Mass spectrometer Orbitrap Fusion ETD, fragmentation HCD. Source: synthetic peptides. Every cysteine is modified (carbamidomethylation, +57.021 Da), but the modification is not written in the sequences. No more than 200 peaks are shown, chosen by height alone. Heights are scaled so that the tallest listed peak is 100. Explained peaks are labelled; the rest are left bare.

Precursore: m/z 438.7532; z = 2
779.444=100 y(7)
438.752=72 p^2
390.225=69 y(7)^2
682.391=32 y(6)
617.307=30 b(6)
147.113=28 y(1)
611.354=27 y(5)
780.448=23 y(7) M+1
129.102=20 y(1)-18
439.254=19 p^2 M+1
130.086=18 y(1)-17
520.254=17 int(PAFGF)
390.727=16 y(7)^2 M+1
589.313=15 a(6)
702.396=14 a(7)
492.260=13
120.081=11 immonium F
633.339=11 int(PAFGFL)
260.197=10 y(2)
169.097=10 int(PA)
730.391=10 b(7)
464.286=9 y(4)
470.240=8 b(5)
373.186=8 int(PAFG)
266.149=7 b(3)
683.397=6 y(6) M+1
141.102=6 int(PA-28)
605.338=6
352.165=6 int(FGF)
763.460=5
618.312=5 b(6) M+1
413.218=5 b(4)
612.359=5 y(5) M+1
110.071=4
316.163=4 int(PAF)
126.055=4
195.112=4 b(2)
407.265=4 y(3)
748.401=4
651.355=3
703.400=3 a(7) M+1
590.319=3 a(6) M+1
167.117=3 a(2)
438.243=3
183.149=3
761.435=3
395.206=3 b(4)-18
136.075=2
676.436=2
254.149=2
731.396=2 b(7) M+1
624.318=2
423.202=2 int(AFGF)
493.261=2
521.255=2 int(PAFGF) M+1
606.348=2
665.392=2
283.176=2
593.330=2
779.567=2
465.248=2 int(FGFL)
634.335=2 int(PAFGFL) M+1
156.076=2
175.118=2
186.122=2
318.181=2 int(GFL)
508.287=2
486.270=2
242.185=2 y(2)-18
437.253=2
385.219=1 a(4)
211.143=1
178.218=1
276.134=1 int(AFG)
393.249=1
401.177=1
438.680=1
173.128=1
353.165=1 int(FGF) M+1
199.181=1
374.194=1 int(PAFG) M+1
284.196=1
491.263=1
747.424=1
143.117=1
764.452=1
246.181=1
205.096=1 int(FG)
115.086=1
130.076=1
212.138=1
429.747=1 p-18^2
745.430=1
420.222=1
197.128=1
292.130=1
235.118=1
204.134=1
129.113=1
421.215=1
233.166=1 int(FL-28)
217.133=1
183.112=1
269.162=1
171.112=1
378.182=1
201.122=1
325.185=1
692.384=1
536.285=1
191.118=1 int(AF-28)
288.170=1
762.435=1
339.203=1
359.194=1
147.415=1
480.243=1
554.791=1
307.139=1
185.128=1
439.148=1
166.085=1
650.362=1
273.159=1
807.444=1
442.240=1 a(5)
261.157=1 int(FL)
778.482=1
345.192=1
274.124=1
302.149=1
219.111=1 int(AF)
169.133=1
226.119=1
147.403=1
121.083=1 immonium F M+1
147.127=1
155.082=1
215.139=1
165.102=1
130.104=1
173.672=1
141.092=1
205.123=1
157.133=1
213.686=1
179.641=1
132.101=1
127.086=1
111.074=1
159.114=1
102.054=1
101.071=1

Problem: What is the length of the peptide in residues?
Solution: The peptide has 8 residues.

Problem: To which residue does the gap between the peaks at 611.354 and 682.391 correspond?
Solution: Subtraction gives 71.037, which matches the residue mass of alanine (A) (71.037).

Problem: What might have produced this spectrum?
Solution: {"PPAFGFLK": "99%"}

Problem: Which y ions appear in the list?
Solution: y1, y2, y3, y4, y5, y6 and y7.